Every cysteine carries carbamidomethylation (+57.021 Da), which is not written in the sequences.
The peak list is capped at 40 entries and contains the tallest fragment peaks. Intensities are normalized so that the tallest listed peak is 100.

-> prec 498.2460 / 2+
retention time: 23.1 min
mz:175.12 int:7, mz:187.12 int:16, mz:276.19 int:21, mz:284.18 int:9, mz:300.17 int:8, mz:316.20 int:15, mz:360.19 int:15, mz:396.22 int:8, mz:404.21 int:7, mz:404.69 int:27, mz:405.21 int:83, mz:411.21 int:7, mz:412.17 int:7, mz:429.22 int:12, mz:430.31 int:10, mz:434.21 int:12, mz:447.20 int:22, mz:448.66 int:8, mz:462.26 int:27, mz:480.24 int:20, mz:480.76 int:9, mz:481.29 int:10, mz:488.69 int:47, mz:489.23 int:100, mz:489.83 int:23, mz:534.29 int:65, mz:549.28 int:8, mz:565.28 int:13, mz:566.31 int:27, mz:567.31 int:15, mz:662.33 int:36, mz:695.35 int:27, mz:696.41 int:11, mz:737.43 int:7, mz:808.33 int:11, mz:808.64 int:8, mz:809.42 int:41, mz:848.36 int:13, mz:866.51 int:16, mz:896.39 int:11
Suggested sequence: VSFQSSGQR
Confidence: 99%
Could also be: none close
PTMs: none
Molecular formula: C41H66N14O15
Calculated monoisotopic mass: 994.4832 Da
Error: -5.8 ppm
Matched intensity: 57%
Cleavages seen: 7 of 8
Protein: Uncharacterized protein (AB1Y20_021811, A0AB34JN90)
Protein positions: 64-72
Precursor neutral mass: 994.477 Da
Matched peaks: 175.12 (y1), 187.12 (b2), 316.20 (b3-H2O), 360.19 (y3), 405.21 (y7 2+), 429.22 (y4-H2O), 434.21 (a4), 447.20 (y4), 448.66 (y8 2+), 462.26 (b4), 489.23 (precursor-H2O 2+), 534.29 (y5), 549.28 (b5), 662.33 (y6), 809.42 (y7), 896.39 (y8)

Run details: Species sampled: Prymnesium parvum. Sample details: strain: 12B1; material: lyophilized cell pellet; extract: tryptic peptides (urea/SDS lysate). Digestion was done with trypsin. Which instrument and fragmentation? Orbitrap Fusion and CID. The fragment scans are low resolution (about ±0.5 m/z).